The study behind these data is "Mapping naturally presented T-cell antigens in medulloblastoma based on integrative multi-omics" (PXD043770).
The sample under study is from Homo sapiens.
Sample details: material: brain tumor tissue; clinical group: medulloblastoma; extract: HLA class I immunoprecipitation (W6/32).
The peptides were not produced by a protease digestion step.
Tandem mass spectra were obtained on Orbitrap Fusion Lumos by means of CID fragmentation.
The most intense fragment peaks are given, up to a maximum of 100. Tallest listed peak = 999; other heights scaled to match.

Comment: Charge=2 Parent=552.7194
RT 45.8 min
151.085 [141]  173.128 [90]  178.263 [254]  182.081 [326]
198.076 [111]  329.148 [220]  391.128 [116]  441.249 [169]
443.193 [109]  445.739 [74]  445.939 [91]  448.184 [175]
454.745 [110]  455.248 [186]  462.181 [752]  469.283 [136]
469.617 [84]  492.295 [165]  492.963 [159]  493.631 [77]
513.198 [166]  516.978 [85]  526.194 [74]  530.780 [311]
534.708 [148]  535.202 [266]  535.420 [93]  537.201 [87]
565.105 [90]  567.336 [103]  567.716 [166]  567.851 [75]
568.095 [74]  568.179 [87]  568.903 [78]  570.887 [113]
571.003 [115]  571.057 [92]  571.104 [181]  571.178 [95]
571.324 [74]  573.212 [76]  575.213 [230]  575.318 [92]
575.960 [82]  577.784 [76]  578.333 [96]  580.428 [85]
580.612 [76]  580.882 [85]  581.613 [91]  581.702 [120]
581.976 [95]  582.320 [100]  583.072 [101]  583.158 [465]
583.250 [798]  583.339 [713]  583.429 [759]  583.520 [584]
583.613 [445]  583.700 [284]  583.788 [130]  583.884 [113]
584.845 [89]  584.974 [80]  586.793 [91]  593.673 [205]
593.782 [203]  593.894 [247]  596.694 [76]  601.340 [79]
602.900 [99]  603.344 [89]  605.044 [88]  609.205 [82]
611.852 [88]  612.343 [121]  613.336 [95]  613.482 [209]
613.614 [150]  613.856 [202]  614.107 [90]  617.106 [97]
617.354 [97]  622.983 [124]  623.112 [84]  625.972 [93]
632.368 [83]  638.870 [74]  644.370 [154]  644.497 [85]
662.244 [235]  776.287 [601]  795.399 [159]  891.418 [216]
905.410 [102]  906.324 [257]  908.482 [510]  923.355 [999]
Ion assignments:
182.081 y1
329.148 y2
443.193 y3
391.128 b3
575.213 b5
662.244 b6
776.287 b7
923.355 b8
513.198 y4-NH3
906.324 b8-NH3
Possible sequences:
1. QM[Oxidation]DPSSNFY | 0.99
Modifications: oxidation on M2
Molecular formula: C47H65N11O18S
Calculated monoisotopic mass: 1103.4230 Da
Explained intensity: 18%
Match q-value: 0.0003
From protein: Ras-GEF domain-containing family member 1B (RASGEF1B, Q0VAM2)
Organism: Homo sapiens